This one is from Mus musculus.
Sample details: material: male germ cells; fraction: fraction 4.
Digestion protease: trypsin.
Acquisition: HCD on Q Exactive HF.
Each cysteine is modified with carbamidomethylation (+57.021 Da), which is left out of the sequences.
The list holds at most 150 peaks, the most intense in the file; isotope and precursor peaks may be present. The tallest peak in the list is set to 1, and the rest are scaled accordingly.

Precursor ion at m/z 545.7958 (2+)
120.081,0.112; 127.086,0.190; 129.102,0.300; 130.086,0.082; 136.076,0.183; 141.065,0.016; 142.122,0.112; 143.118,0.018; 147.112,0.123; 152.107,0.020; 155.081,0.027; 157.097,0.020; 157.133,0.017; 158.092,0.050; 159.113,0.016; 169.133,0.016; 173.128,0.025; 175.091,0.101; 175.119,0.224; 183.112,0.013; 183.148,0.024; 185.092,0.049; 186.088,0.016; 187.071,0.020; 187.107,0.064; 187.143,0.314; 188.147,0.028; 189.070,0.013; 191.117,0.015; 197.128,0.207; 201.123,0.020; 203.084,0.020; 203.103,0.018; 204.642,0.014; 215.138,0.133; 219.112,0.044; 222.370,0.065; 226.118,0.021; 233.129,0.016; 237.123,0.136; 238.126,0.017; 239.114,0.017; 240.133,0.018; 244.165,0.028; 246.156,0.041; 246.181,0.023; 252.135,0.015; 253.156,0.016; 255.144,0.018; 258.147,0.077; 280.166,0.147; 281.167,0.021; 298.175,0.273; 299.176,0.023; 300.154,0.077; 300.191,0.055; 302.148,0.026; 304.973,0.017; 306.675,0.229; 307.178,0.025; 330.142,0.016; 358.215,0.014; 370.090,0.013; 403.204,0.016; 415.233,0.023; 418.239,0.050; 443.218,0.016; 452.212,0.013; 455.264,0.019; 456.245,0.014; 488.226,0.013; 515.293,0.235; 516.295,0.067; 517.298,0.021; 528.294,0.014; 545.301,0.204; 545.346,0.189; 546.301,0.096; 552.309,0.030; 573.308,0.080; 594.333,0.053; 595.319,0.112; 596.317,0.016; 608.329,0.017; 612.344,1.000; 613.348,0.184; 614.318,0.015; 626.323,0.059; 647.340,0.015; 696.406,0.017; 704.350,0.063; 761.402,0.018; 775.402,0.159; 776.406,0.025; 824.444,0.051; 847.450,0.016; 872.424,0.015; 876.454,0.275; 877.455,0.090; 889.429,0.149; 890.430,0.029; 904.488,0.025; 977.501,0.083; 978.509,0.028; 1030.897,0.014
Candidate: ITTYPPGSVR
Confidence: secure, 99%
PTMs: none; Backbone bonds with an ion: 7 of 9; Protein match: E3 ubiquitin-protein ligase MYCBP2 (Mycbp2, Q7TPH6); Taxon: Mus musculus; Observed mass: 1089.577 Da; Residues whose order the peaks leave open: G7-V9
Matched peaks:
612.344 y6+
187.143 a2+
876.454 y8+
298.175 b3-H2O+
515.293 y5+
306.675 y6++
175.119 y1+
197.128 b2-H2O+
127.086 internal-PG-CO
613.348 y6+ isotope
136.076 Y immonium
775.402 y7+
215.138 b2+
595.319 y6-NH3+
877.455 y8+ isotope
977.501 y9+
258.147 y5++
516.295 y5+ isotope
187.107 internal-SV
594.333 y6-H2O+
158.092 y1-NH3+
418.239 y4+
185.092 internal-TT-H2O
978.509 y9+ isotope
188.147 a2+ isotope
155.081 internal-PG
307.178 y6++ isotope
776.406 y7+ isotope
299.176 b3-H2O+ isotope
517.298 y5+ 2nd isotope
203.103 internal-TT
159.113 internal-SV-CO
596.317 y6-NH3+ isotope
252.135 internal-PPG